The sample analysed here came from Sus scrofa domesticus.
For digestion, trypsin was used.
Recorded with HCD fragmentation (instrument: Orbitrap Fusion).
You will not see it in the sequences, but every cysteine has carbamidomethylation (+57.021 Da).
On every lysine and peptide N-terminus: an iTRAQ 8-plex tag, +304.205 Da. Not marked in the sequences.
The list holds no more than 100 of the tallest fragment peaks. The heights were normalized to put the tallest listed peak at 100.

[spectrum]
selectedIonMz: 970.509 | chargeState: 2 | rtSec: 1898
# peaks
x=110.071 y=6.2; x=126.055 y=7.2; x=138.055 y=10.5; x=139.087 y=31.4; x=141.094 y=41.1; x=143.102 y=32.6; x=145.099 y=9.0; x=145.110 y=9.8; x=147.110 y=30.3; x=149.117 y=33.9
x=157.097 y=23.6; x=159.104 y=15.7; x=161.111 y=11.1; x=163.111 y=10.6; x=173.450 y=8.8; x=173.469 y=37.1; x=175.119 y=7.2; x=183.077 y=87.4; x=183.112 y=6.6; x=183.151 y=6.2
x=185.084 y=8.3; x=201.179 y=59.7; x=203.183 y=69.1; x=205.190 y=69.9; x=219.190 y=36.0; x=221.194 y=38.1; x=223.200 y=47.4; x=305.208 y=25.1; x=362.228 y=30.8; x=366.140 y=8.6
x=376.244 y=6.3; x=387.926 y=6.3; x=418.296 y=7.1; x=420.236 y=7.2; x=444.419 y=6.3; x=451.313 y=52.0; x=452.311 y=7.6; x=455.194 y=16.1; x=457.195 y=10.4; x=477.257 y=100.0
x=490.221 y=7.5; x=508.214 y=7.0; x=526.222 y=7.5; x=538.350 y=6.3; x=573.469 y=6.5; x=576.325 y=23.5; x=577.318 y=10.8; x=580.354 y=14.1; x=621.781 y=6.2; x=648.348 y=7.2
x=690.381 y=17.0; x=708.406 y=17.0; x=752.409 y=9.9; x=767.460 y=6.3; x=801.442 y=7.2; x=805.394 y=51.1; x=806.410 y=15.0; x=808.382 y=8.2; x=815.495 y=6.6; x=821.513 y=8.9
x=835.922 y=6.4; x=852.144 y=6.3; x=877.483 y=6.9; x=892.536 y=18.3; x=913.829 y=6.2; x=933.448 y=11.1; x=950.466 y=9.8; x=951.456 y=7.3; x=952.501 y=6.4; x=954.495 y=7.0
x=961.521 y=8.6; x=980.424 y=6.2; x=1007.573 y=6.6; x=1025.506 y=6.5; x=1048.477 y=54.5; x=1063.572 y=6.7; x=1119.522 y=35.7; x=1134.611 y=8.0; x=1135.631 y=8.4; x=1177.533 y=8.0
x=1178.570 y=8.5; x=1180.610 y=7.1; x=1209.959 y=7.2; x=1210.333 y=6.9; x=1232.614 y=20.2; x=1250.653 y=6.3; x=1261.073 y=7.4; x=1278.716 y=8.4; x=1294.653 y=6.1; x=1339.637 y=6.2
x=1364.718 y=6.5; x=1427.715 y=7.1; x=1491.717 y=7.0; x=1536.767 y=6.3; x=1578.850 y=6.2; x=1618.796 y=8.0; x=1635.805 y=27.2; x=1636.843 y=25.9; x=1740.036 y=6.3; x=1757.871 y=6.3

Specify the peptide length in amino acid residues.
It has 12 residues.

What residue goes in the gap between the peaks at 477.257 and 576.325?
For a gap of 99.068, the match is valine (V), with residue mass 99.068.

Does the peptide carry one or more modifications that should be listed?
No, nothing to report.

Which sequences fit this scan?
GDVNDQDAIQEK (very strong, 99%)

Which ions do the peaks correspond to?
b1 at 362.228 | y1 at 451.313 | b2 at 477.257 | b3 at 576.325 | y2 at 580.354 | b4 at 690.381 | y3 at 708.406 | b5 at 805.394 | y4 at 821.513 | y5 at 892.536 | b6 at 933.448 | p-H2O²⁺ at 961.521 | y6 at 1007.573 | b7 at 1048.477 | b8 at 1119.522 | y7 at 1135.631 | b9 at 1232.614 | y8 at 1250.653 | y9 at 1364.718

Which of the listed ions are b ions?
b1, b2, b3, b4, b5, b6, b7, b8 and b9.

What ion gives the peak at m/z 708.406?
The peak at m/z 708.406 belongs to y3, i.e. the last 3 residues (QEK), charge 1+.

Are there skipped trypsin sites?
Missed cleavages: none.

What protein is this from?
Myotilin (MYOT, A0A8D1LJR6), residues 373 to 384; it is shared, with other genes numbering 6.